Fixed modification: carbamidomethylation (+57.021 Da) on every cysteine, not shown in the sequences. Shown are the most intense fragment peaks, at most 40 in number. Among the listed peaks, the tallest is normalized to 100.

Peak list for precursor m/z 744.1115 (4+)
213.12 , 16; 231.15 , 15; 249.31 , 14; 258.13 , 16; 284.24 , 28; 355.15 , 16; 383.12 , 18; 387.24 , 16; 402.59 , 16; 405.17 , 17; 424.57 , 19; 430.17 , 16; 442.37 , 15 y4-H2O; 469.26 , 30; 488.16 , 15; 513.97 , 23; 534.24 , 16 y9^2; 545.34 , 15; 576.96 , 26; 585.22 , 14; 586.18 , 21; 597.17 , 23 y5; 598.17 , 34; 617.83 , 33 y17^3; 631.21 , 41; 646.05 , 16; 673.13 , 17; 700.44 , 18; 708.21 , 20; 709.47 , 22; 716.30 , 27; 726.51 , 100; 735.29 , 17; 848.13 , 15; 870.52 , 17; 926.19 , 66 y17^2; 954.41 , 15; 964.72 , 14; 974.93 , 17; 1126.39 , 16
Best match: TASASCLMTEAPGEVSDAQLDELHLSIK, 90%
Chemical formula: C124H205N33O47S2 | Mass error: +2.1 ppm | Cleavages seen: 3 of 27 | Protein: Aspartate--tRNA(Asp/Asn) ligase (aspS, O32038) | Precursor neutral mass: 2972.417 Da

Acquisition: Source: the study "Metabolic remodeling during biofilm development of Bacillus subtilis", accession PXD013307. Taxon: Bacillus subtilis subsp. subtilis NCIB 3610 = ATCC 6051 = DSM 10. Enzymatic digestion was performed using trypsin. Fragmentation technique: HCD. Fragment tolerance: 0.5 m/z.